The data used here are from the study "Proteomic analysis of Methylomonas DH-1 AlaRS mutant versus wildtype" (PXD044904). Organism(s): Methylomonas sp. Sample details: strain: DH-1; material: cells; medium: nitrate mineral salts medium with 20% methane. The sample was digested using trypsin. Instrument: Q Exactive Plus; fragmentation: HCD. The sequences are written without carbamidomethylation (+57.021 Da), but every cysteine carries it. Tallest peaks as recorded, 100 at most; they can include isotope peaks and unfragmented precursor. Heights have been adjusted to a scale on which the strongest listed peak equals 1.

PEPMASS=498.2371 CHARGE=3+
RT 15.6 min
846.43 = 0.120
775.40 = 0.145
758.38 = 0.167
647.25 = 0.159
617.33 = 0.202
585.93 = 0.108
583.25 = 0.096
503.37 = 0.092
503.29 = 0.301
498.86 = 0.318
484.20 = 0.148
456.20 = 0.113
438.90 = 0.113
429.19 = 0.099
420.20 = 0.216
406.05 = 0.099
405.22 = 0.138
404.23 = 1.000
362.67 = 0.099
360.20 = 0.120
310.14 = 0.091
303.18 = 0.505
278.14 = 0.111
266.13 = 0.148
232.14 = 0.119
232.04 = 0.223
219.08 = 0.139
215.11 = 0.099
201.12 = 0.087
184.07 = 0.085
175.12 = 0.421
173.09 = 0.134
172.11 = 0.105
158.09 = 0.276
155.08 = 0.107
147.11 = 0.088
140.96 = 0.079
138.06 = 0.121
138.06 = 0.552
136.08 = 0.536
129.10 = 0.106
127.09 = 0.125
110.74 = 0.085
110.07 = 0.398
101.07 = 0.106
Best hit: AM(ox)AGHYASANVTAGR (confidence 0.99)
Chemical formula: C61H97N21O21S
Monoisotopic mass: 1491.6889 Da
Precursor error: +0.4 ppm
Cleavages seen: 10 of 14
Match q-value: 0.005
Observed mass: 1491.689 Da
Peaks accounted for: 110.07: immonium H, 136.08: immonium Y, 155.08: b2-CH4SO, 158.09: y1-NH3, 173.09: internal-TA, 175.12: y1, 201.12: internal-VT, 215.11: y2-NH3, 219.08: b2, 232.14: y2, 266.13: internal-AGH, 303.18: y3, 404.23: y4, 405.22: y4 isotope, 420.20: b5-CH4SO, 429.19: internal-AGHY, 456.20: a5, 484.20: b5, 503.29: y5, 617.33: y6, 647.25: b6, 758.38: y8-NH3, 775.40: y8, 846.43: y9